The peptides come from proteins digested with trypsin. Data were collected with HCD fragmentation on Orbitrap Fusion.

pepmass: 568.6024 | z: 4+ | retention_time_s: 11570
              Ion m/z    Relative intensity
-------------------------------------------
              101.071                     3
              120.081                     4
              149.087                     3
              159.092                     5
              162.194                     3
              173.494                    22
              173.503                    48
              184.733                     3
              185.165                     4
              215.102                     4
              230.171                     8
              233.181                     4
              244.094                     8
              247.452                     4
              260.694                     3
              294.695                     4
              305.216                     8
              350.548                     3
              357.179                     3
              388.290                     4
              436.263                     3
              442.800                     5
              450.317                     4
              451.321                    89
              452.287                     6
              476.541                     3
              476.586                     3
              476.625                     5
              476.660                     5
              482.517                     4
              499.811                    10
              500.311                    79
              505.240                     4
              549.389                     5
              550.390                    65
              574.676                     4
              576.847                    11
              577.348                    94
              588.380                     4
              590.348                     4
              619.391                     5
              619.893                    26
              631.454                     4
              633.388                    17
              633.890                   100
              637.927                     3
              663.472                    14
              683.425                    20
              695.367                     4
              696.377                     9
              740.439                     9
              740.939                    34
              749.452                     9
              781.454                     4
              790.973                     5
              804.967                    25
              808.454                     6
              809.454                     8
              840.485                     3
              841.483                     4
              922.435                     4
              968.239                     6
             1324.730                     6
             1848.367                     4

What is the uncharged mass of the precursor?
2270.380 Da, found by subtracting 1.00728 from the m/z and multiplying the difference by 4.

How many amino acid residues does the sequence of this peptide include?
Its length is 12 residues.

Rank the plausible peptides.
(+304.21)-FK(+304.21)DPGLVDQLVK(+304.21) (prob. 0.99)

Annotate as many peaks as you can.
101.071 = Imm-Q, 120.081 = Imm-F, 215.102 = internal-VD, 244.094 = internal-DQ, 305.216 = cleaved tag, 357.179 = internal-DQL, 442.800 = b2++, 451.321 = y1+, 452.287 = b1+, 500.311 = b3++, 550.390 = y2+, 577.348 = b5++, 633.890 = b6++, 663.472 = y3+, 683.425 = b7++, 740.939 = b8++, 804.967 = b9++

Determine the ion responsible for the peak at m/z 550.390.
The ion observed at m/z 550.390 is y2+. It represents the last 2 residues (VK), charge 1+.

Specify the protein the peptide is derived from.
Serine--tRNA ligase, cytoplasmic (Sars1, P26638), residues 27 to 38.